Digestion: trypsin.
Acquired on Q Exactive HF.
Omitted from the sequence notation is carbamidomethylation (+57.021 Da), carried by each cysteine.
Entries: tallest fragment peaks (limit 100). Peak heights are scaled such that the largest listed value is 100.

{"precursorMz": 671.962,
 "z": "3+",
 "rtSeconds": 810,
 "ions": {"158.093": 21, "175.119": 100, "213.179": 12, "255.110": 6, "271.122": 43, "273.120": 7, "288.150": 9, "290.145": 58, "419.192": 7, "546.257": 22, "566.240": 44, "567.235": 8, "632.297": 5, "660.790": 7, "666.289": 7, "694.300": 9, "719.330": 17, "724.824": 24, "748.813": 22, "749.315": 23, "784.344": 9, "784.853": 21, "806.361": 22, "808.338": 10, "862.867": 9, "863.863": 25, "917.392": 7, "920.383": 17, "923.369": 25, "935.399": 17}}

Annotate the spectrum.
175.119 [y1+], 290.145 [y2+], 419.192 [y3+], 632.297 [y5+], 719.330 [y6+], 806.361 [y7+], 935.399 [y8+], 546.257 [y9++], 660.790 [y11++], 724.824 [y12++], 863.863 [y14++], 288.150 [b2+], 566.240 [b4+], 694.300 [b5+], 808.338 [b6+], 923.369 [b7+], 748.813 [b12++], 862.867 [b14++], 920.383 [b15++], 158.093 [y1-NH3+], 273.120 [y2-NH3+], 917.392 [y8-H2O+], 271.122 [b2-NH3+], 666.289 [precursor-NH3+++], 749.315 [b12++ 13C]

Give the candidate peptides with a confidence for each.
MRYDQNDRESSNVEDR
Certainty: confident, 99%
Alternatives: none